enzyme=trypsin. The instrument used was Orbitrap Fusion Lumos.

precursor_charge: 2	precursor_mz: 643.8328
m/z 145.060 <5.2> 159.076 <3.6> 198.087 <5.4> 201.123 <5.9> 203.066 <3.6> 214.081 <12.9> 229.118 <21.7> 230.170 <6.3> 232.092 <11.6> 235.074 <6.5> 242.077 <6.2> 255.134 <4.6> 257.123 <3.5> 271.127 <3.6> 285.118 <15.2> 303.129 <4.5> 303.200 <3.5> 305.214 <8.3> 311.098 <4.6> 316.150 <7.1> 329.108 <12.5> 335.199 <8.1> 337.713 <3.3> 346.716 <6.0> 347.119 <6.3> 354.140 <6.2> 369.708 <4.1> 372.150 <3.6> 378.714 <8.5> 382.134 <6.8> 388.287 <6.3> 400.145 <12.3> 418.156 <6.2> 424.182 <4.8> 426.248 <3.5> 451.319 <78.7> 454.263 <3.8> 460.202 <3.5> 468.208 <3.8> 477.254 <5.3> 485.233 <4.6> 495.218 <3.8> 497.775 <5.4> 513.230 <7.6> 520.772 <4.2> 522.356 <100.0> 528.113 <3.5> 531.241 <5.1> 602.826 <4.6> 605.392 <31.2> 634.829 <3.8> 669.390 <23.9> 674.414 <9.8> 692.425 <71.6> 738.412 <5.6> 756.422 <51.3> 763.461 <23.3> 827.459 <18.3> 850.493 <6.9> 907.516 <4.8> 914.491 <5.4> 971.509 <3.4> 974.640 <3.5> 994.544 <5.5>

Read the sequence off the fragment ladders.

For precursor m/z 643.8328 and charge 2+: neutral mass 1285.651 Da.

The y ladder begins at 19.018 (water plus a proton) and is read from the C-terminus:
y1 451.319: +432.301 = K(+304.21)
y2 522.356: +71.037 = A
y3 669.390: +147.034 = M(+15.99)
y4 756.422: +87.032 = S
y5 827.459: +71.037 = A
y6 914.491: +87.032 = S
y7 971.509: +57.018 = G
MH+ minus the last y ion: 315.15 = a gap, not read here

From a start of one proton (1.007), the b ions read from the N-terminal end:
b2 229.118: +228.111 = a gap, perhaps D + L/I, or E + V, or M + P
b3 316.150: +87.032 = S
b5 460.202: +144.052 = a gap, perhaps G + S
b6 531.241: +71.039 = A

Putting the steps together: [228.111]SGSASM(+15.99)AK(+304.21). This is not a full sequence.

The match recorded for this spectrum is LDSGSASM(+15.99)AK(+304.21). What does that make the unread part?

- LD: calculated 228.111, observed 228.111
The whole peptide comes to 1285.651 Da, against 1285.651 measured.

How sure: very high, 99%
Ion assignments:
  145.060 internal-SG
  159.076 internal-SA
  201.123 a2
  203.066 internal-DS
  214.081 internal-SGS-H2O
  229.118 b2
  232.092 internal-SGS
  235.074 internal-SM(+15.99)
  303.129 internal-SGSA
  305.214 whole tag
  316.150 b3
  347.119 internal-DSGS
  451.319 y1
  460.202 b5
  477.254 y7-H2O++
  513.230 b6-H2O
  520.772 y8-H2O++
  522.356 y2
  531.241 b6
  605.392 y3-CH4SO
  634.829 precursor-H2O++
  669.390 y3
  692.425 y4-CH4SO
  738.412 y4-H2O
  756.422 y4
  763.461 y5-CH4SO
  827.459 y5
  850.493 y6-CH4SO
  907.516 y7-CH4SO
  914.491 y6
  971.509 y7
  994.544 y8-CH4SO